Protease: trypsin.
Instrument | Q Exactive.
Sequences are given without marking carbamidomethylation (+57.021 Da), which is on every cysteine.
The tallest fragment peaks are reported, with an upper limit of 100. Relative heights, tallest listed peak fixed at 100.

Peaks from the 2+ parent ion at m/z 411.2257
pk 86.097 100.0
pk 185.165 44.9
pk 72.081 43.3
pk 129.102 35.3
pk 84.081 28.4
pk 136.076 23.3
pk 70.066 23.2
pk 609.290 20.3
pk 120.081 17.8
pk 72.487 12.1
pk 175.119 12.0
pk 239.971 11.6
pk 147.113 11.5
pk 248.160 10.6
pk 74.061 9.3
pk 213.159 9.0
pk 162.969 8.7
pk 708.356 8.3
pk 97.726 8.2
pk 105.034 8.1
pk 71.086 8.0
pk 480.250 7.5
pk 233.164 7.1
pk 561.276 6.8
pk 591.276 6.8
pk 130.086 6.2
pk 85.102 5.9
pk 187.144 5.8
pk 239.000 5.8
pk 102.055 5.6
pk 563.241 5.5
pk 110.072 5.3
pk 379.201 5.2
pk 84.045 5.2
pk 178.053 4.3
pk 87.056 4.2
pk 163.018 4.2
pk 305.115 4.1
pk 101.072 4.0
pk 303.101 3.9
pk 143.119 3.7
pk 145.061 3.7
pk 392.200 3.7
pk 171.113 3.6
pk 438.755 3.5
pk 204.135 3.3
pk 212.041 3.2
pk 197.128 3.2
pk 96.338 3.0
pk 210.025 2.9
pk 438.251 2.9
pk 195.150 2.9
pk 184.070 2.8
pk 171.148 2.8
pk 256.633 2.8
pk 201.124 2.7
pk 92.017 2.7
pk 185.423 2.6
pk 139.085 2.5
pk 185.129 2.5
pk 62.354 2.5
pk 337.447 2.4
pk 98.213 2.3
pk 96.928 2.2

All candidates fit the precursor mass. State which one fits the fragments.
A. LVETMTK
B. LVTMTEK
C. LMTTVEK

(A)
Matching b and y ions: 7 for A, 4 for B and 2 for C.

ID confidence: very high, 99%
What each peak is: 72.081 imm V | 74.061 imm T | 84.045 imm E-H2O | 84.081 imm K-NH3 | 86.097 imm L/I | 102.055 imm E | 129.102 y1-H2O | 130.086 y1-NH3 | 147.113 y1 | 185.165 a2 | 195.150 b2-H2O | 213.159 b2 | 248.160 y2 | 379.201 y3 | 480.250 y4 | 591.276 y5-H2O | 609.290 y5 | 708.356 y6